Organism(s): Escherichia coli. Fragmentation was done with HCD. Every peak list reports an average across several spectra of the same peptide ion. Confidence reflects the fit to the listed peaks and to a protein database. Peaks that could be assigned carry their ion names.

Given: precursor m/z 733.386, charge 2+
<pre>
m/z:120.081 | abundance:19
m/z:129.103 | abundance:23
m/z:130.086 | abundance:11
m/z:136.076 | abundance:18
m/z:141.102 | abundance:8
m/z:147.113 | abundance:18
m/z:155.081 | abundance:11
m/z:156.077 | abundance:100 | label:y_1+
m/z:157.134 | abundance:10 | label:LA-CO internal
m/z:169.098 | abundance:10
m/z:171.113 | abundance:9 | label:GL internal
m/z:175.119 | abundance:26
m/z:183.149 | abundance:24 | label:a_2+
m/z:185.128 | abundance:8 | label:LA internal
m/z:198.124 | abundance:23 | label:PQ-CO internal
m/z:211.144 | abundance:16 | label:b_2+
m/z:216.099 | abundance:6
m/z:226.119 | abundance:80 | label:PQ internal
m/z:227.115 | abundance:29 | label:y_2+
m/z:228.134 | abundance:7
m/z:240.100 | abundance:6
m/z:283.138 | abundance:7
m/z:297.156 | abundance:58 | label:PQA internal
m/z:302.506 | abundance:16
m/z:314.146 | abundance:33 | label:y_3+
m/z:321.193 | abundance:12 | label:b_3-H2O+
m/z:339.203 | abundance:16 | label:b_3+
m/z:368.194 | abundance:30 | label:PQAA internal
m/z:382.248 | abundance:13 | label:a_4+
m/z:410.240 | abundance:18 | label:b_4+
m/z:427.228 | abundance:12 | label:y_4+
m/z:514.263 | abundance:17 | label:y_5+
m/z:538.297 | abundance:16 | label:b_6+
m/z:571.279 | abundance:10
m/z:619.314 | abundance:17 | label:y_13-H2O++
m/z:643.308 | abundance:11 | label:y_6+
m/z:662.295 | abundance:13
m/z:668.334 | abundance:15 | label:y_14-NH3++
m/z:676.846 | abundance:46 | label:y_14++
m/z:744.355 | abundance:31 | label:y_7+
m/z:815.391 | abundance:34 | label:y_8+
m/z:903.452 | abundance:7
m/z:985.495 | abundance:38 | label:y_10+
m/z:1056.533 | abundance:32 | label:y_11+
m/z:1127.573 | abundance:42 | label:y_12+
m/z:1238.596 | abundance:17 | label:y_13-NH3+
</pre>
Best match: IPQAAGLATESLSAH
Assignment confidence: 0.99
Other possibilities: nothing close
Elemental formula: C63H104N18O22 | Calculated mass: 1464.7573 Da | Intensity explained: 79% | Backbone bonds with an ion: 14 of 14 | Source protein: Cellulose synthase catalytic subunit [UDP-forming] (bcsA, P37653) | Location: 476-490 | Organism: Escherichia coli | Order not shown by the fragments: none